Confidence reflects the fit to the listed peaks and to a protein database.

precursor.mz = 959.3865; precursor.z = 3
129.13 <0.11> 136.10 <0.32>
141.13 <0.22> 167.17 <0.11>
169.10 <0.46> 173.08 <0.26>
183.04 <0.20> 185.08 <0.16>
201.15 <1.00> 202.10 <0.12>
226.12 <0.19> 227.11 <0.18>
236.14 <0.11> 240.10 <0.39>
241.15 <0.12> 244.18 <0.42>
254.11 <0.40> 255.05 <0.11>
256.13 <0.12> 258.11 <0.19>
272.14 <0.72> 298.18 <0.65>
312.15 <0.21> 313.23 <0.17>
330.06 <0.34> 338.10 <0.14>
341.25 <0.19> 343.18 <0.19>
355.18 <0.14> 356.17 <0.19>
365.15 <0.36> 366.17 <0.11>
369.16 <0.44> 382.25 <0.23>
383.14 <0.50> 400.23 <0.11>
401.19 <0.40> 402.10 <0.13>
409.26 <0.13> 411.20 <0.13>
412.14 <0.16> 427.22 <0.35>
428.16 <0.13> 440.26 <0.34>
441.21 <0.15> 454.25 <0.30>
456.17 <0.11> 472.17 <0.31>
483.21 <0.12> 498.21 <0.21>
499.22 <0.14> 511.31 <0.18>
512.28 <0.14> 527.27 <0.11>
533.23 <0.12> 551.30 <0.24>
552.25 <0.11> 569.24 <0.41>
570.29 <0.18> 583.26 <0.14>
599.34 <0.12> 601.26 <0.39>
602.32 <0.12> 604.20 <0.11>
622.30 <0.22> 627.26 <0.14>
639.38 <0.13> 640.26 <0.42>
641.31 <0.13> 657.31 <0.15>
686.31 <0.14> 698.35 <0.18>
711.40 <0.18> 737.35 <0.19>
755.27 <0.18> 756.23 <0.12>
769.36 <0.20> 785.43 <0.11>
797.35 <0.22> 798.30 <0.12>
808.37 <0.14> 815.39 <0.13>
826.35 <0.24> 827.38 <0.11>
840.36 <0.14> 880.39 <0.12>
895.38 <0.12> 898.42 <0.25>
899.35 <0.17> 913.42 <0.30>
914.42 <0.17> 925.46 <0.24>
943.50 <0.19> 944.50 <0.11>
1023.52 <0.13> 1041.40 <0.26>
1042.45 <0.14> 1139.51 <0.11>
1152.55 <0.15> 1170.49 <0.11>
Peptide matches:
  EAAEAEPAEPSSPAAEAEGASAS(ph)STSS(ph)PK (70%)
  EAAEAEPAEPSSPAAEAEGAS(ph)ASSTSS(ph)PK (25%)
From protein: Myristoylated alanine-rich C-kinase substrate (Marcks, P26645); Location: 102-130; Measured neutral mass: 2875.138 Da
Annotation (top candidate):
mz,ion
201.15,b2
272.14,b3
383.14,b4-H2O
244.18,y2
401.19,b4
254.11,b3-H2O
601.26,b6
427.22,y7++
472.17,b5
454.25,b5-H2O
913.42,y9-H3PO4
1041.40,y11-H3PO4
173.08,a2
898.42,b9
826.35,y8-H3PO4
498.21,y4
769.36,b8 or b16++
226.12,y2-H2O
698.35,b7
755.27,y7-H3PO4
899.35,b9 iso1
914.42,y9-H3PO4 iso1
1042.45,y11-H3PO4 iso1
583.26,b6-H2O
686.31,y6
411.20,y3
402.10,b4 iso1
880.39,b9-H2O
602.32,b6 iso1
599.34,y5
827.38,y8-H3PO4 iso1
1139.51,y11 or b24++
129.13,y1-H2O
1170.49,y12-H3PO4
400.23,y4-H3PO4

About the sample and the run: The sample was prepared from Mus musculus. Analysis was carried out on Orbitrap Fusion Lumos. The fragment scans are low resolution (about ±0.5 m/z).